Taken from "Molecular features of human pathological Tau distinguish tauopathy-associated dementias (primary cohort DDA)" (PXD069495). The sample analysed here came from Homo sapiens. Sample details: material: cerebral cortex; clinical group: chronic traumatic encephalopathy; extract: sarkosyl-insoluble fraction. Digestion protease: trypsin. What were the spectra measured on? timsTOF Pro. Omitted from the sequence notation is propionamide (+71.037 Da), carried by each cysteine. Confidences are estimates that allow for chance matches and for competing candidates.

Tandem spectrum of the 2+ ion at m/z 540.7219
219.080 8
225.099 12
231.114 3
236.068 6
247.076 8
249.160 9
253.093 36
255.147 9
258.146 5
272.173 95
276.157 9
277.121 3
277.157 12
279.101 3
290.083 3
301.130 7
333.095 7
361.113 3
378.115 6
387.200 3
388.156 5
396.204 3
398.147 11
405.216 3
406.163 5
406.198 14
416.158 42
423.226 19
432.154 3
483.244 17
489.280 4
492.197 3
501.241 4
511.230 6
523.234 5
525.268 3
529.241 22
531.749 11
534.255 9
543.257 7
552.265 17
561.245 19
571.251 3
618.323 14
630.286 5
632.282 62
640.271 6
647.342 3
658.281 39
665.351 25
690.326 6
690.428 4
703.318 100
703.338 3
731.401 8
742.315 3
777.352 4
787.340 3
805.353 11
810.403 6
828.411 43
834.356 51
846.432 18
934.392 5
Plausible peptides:
#1 N[Deamidated]MMAACDPR - 98%
Elemental formula: C41H69N13O15S3; Share of listed intensity explained: 41%; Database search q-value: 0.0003
Interpreted peaks:
- 219.080: a2
- 247.076: b2
- 255.147: y2-NH3
- 272.173: y2
- 290.083: int(CD)
- 378.115: b3
- 387.200: y3
- 432.154: int(AACD)
- 561.245: y4
- 632.282: y5
- 703.318: y6
- 834.356: y7